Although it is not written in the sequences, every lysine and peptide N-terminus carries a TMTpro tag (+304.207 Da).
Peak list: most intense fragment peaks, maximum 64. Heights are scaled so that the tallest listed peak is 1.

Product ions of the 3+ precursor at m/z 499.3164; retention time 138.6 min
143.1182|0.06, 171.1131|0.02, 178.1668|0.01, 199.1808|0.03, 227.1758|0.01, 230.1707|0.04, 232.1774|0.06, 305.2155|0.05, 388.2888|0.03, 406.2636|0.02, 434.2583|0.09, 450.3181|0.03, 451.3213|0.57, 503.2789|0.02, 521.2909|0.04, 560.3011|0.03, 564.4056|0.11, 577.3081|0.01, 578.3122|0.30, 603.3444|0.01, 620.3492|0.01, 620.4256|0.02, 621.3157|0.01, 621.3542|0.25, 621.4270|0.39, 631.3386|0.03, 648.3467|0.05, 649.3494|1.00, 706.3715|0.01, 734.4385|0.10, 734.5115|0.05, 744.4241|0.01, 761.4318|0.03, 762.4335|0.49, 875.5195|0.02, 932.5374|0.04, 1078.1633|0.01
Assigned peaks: 451.32 = y1 +K; 564.41 = y2 +L; 621.43 = y3 +G; 734.51 = y4 +L; 434.26 = b1 +E; 521.29 = b2 +S; 578.31 = b3 +G; 649.35 = b4 +A; 762.43 = b5 +L; 875.52 = b6 +L; 932.54 = b7 +G; 503.28 = b2-H2O; 560.30 = b3-H2O; 631.34 = b4-H2O; 744.42 = b5-H2O; 406.26 = a1; 621.35 = a4; 734.44 = a5; 143.12 = internal LG-CO; 171.11 = internal LG; 199.18 = internal LL-CO; 227.18 = internal LL; 305.22 = tag ion
Suggested sequence: ESGALLGLK, probability 99%
PTMs: only the fixed ones | Calculated monoisotopic mass: 1494.9267 Da | Precursor error: +0.5 ppm | From protein: Regulating synaptic membrane exocytosis protein 1 (Rims1, Q99NE5) | Protein's organism: Mus musculus | Precursor neutral mass: 1494.927 Da | Stretches of unproven order: none

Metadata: Organism(s): Mus musculus. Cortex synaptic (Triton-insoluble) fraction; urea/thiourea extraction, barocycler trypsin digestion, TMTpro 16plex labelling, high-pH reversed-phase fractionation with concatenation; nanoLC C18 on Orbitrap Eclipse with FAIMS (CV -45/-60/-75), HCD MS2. The sample: strain: Ts65Dn x B6C3F1 offspring; material: cerebral cortex synaptic fraction; extract: Triton-insoluble synaptic fraction. The proteins were cleaved with trypsin.